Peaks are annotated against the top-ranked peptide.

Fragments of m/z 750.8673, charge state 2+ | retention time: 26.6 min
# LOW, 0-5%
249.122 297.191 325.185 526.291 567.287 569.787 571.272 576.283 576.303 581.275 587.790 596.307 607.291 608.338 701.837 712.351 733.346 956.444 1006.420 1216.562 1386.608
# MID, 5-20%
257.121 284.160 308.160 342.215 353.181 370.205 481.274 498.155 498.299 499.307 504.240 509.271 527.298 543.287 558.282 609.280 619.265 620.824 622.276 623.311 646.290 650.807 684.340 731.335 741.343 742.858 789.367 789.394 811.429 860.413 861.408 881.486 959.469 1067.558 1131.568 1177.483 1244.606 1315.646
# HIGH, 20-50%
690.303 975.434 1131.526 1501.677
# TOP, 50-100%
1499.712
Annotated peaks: {"257.121": "b3", "342.215": "a4", "353.181": "b4-NH3", "370.205": "b4", "498.299": "a6", "504.240": "y4", "509.271": "b6-NH3", "526.291": "b6", "619.265": "y5", "623.311": "b7-H2O", "690.303": "y6", "712.351": "b8", "789.367": "y7", "811.429": "b9", "860.413": "y8", "975.434": "y9", "1131.526": "y11", "1244.606": "y12", "1315.646": "y13"}
Peptide call: GQALGVDAVADEEAR
Reliability: secure
Also possible: none close
Modified residues: none
Formula: C61H101N19O25
Monoisotopic mass: 1499.7216 Da
Explained intensity: 38%
Cleavages seen: 9 of 14
Organism: Caulobacter vibrioides
Neutral mass: 1499.720 Da
Termini: one end was not made by the enzyme
Residues the ladder does not order: G1-Q2, G5-V6, E12-R15

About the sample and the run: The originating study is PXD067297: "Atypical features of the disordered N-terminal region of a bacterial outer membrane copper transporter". Origin (species): Caulobacter vibrioides NA1000. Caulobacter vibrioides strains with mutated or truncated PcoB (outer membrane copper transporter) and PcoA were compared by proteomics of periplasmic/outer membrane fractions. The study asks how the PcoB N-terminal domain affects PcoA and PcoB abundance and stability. Sample conditions: strain: NA1000; medium: PYE. The proteins were cleaved with trypsin. Analysis was carried out on timsTOF Pro.